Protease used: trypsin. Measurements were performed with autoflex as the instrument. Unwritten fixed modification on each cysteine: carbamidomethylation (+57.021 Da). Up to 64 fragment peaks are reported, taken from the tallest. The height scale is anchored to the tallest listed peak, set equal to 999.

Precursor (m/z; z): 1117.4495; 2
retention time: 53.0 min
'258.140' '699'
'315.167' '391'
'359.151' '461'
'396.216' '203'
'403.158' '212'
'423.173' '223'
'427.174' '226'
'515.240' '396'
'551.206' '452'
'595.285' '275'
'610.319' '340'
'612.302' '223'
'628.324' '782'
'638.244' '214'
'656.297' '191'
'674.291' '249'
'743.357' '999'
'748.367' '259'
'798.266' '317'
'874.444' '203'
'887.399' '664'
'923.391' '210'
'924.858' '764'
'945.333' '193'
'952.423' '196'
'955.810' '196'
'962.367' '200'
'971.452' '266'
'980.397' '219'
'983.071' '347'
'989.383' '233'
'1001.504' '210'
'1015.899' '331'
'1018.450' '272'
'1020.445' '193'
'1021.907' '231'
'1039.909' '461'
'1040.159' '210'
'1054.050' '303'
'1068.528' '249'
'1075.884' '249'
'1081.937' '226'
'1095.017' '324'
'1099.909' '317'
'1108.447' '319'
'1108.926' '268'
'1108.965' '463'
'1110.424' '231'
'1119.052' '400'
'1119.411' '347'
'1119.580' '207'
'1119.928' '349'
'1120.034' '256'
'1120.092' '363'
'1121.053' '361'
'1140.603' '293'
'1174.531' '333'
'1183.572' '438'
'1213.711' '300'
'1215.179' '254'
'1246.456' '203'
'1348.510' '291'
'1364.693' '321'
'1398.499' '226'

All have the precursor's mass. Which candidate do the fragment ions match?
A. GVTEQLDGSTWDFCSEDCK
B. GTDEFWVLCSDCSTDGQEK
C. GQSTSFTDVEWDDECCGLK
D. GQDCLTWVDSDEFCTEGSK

Candidate A, GVTEQLDGSTWDFCSEDCK. Matching the b and y ions to the spectrum gives 10 for A, 0 for B, 0 for C and 1 for D.

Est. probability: 0.99
Peak labels:
y4 551.206
y5 638.244
y6 798.266
y7 945.333
b3 258.140
b5 515.240
b6 628.324
b7 743.357
b9 887.399
b11 1174.531
b6-H2O 610.319
precursor-H2O(2+) 1108.447
precursor-NH3(2+) 1108.926
int TEQ 359.151
int TWD 403.158